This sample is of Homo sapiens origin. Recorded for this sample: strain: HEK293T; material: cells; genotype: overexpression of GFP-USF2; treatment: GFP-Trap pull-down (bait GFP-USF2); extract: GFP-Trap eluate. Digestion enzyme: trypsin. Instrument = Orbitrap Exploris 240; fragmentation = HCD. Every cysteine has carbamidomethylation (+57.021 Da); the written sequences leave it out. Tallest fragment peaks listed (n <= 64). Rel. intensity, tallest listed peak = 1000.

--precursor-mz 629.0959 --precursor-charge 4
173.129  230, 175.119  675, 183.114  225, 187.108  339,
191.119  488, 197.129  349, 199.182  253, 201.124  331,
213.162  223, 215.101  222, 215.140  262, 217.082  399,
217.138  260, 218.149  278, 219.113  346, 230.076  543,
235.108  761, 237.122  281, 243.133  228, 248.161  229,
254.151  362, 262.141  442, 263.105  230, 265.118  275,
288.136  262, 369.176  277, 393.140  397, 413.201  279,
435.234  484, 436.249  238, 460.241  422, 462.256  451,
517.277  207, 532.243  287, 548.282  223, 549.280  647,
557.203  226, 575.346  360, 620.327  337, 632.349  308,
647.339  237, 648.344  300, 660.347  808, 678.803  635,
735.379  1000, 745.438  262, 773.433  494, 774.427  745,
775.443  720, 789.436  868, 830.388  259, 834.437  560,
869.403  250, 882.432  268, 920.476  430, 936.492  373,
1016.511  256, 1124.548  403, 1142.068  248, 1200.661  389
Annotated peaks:
175.119	y1 +R
435.234	y3 +PY
549.280	y4 +N
648.344	y5 +V
735.379	y6 +S
834.437	y7 +V
1200.661	y11
789.436	y14(2+) +TYI
660.347	b5
773.433	b6 +I
936.492	b7 +Y
460.241	b7-NH3(2+)
632.349	a5
745.438	a6
254.151	internal GPV
Proposed peptides:
* FRENLIYTYIGPVLVSVNPYR (almost certain, 99%)
Calculated monoisotopic mass: 2512.3478 Da
Share of listed intensity explained: 34%
Bond coverage: 10 of 20
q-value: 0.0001
Organism: Homo sapiens
Order not shown by the fragments: F1-L5, T8-I10, G11-L14, P19-Y20